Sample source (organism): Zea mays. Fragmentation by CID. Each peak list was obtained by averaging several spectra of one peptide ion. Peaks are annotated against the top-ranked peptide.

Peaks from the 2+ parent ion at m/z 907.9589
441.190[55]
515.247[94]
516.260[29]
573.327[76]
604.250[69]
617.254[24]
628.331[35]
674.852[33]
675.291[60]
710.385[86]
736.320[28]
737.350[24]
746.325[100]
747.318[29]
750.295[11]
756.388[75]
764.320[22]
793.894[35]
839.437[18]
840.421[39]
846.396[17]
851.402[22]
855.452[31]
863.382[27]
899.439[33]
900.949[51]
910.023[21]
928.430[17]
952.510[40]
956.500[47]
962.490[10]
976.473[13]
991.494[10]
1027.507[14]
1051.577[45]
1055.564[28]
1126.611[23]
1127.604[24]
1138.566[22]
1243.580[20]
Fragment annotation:
ion	m/z
y6	710.385
y5	573.327
y9	1051.577
y8	952.510
y13++	793.894
precursor-NH3++	899.439
a6	736.320
b7	863.382
b5	617.254
y12++	737.350
b6	764.320
y14++	851.402
y7	839.437
b8	976.473
Call: IDLC[Carbamidomethyl]DFVLEHPTISR
Conf.: 0.99
Backbone bonds with an ion: 9 of 14 | Order not shown by the fragments: C4-D5, P11-R15